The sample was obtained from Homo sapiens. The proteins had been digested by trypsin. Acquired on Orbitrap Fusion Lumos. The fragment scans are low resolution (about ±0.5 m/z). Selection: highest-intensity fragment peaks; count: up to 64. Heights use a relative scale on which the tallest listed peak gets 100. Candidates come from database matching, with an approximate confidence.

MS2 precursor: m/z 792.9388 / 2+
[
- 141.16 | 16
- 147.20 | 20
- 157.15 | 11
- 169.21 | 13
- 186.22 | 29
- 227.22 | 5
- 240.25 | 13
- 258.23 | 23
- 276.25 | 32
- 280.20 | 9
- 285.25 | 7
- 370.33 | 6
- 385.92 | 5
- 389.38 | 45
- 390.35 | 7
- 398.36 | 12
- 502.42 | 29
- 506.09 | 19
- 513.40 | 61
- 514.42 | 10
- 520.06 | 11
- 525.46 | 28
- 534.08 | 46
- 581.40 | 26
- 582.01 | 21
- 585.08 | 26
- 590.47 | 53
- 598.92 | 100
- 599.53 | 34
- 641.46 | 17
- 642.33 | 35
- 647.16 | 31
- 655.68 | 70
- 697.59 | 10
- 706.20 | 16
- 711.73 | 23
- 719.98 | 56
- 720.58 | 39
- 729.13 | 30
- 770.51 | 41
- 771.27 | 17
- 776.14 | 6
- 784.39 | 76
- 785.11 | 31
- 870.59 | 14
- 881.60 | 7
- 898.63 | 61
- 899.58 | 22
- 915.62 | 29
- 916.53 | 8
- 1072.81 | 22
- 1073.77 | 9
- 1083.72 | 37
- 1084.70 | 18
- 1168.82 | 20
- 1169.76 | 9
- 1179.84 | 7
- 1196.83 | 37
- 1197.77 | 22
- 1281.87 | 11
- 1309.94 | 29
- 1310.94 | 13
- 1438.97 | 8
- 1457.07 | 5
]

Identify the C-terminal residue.
It is lysine (K).

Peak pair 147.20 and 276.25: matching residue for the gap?
Between the peaks lies a gap of 129.05, matching glutamate (E), for which the residue mass is 129.04.

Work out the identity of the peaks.
| m/z | ion |
|---|---|
| 147.20 | y1 |
| 258.23 | y2-H2O |
| 276.25 | y2 |
| 285.25 | b2 |
| 370.33 | a3 |
| 385.92 | b6²⁺ |
| 389.38 | y3 |
| 390.35 | y3+i |
| 398.36 | b3 |
| 502.42 | y4 |
| 513.40 | b4 |
| 514.42 | b4+i |
| 598.92 | b9²⁺ |
| 642.33 | b5 |
| 655.68 | b10²⁺ |
| 706.20 | y11-H2O²⁺ |
| 719.98 | b11²⁺ |
| 770.51 | b6 |
| 784.39 | precursor-H2O²⁺ |
| 870.59 | a7 |
| 881.60 | b7-NH3 |
| 898.63 | b7 |
| 899.58 | b7+i |
| 1072.81 | y8 |
| 1073.77 | y8+i |
| 1083.72 | b8 |
| 1084.70 | b8+i |
| 1179.84 | b9-NH3 |
| 1196.83 | b9 |
| 1197.77 | b9+i |
| 1281.87 | a10 |
| 1309.94 | b10 |
| 1310.94 | b10+i |
| 1438.97 | b11 |

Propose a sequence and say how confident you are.
- RQIDEQQK[Carbamidomethyl]LLEK: 0.90

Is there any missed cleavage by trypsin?
Cleavage was missed after R1, for a total of 1.

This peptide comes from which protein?
Serine/threonine-protein kinase tousled-like 1 (TLK1, Q9UKI8), residues 251 to 262.

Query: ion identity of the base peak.
That's b9²⁺ at m/z 598.92, in other words the first 9 residues (RQIDEQQKL), charge 2+.

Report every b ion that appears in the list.
b2, b3, b4, b5, b6, b7, b8, b9, b10 and b11.